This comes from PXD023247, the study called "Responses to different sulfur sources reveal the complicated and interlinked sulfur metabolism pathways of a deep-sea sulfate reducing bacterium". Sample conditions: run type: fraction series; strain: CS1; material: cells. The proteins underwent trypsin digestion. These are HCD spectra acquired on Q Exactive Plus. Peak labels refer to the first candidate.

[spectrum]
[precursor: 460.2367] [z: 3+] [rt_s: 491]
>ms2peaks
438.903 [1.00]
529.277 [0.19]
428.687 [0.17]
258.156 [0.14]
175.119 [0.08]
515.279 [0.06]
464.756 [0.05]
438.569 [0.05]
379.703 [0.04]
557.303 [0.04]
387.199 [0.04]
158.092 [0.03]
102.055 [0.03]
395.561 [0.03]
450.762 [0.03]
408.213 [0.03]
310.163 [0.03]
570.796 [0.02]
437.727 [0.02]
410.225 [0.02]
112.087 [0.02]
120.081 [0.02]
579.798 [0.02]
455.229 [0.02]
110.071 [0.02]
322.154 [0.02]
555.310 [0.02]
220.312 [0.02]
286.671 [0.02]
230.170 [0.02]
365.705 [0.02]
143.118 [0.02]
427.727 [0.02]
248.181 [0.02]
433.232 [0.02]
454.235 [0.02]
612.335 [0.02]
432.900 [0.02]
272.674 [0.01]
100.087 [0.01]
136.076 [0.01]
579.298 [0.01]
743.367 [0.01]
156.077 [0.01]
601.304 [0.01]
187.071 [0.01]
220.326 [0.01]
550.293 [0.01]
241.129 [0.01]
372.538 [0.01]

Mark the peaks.
175.119 [y1] | 322.154 [y2] | 286.671 [b3++] | 379.703 [b5++] | 408.213 [b6++] | 464.756 [b7++] | 529.277 [b8++] | 158.092 [y1-NH3] | 258.156 [y2-CH4SO] | 387.199 [y3-CH4SO] | 557.303 [y5-CH4SO] | 743.367 [y7-CH4SO] | 555.310 [b3-NH3] | 612.335 [b4-NH3] | 438.903 [precursor-CH4SO+++] | 454.235 [precursor-H2O+++] | 102.055 [imm. E] | 112.087 [imm. R-NH3] | 230.170 [cleaved tag]

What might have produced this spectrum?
{"(tmt)-RGEGEGLEM(ox)R": "almost certain, 99%"}

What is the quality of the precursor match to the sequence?
From the calculated m/z, 460.2364, an error of +0.7 ppm follows.

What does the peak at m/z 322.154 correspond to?
mz=322.154; ion=y2; description=the last 2 residues (MR), charge 1+

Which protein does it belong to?
Flotillin family protein (E8L03_11735, A0ABX6NIV4), residues 388 to 397 (other genes whose proteins hold it: 1).

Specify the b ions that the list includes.
b3, b5, b6, b7 and b8.